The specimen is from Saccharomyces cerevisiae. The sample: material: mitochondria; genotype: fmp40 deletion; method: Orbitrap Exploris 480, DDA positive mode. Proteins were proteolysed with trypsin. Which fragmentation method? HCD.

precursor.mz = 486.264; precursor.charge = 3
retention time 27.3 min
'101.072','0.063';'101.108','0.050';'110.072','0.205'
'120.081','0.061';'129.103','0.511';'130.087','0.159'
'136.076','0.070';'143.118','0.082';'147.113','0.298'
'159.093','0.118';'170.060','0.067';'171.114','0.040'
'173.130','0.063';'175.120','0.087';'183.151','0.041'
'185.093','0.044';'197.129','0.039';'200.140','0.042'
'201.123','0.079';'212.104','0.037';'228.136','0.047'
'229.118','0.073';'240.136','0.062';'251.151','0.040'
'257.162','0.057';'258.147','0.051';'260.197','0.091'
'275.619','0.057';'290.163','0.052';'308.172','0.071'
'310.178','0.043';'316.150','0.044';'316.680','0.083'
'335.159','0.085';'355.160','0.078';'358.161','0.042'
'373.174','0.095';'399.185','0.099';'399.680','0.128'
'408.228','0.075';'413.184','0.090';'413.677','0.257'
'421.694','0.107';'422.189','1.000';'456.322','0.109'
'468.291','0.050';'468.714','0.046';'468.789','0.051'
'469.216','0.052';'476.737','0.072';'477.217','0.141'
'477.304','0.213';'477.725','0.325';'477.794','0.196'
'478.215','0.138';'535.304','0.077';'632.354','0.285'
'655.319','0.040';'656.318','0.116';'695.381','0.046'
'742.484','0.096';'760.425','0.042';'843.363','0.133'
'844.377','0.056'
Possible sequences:
- GLHLEM[Oxidation]KPFNVR - 0.90
Chemical formula: C65H105N19O17S
Intensity explained: 16%
Bond coverage: 5 of 11
Source protein: NADPH-dependent 1-acyldihydroxyacetone phosphate reductase (AYR1, P40471)
Location: 170-181
Protein's organism: Saccharomyces cerevisiae
Order not fixed by the main ion series: G1-L2, L4-K7, F9-V11
Annotated peaks:
175.120 y1
535.304 y4
632.354 y5
316.680 y5++
171.114 b2
308.172 b3
257.162 y2-NH3
290.163 b3-H2O
143.118 a2
101.108 imm(K)
110.072 imm(H)
120.081 imm(F)